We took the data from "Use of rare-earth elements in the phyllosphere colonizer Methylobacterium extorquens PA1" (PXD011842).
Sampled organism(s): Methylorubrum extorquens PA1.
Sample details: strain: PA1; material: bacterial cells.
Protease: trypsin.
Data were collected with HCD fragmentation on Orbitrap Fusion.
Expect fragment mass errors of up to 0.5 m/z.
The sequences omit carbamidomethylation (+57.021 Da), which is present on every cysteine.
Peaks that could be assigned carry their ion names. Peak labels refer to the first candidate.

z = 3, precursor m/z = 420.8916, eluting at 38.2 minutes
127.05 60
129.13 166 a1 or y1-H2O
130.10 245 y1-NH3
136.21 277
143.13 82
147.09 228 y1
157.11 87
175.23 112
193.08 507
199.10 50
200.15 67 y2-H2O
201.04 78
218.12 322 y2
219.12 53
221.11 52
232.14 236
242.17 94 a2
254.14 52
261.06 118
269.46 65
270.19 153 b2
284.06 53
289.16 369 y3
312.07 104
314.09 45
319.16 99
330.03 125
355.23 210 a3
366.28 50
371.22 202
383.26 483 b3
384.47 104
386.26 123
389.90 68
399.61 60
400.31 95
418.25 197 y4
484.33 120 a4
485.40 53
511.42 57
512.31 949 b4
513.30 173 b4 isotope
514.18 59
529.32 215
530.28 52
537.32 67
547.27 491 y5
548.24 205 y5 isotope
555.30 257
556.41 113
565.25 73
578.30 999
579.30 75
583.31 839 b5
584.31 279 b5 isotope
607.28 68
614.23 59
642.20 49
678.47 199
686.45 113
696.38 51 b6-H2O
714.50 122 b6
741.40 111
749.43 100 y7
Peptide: RILEAMEEAAK
Chance of being right: 99%
Formula: C53H93N15O18S
Calculated mass: 1259.6544 Da
Bonds covered: 9 of 10
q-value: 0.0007
Taxon: Methylorubrum extorquens
Order not shown by the fragments: R1-I2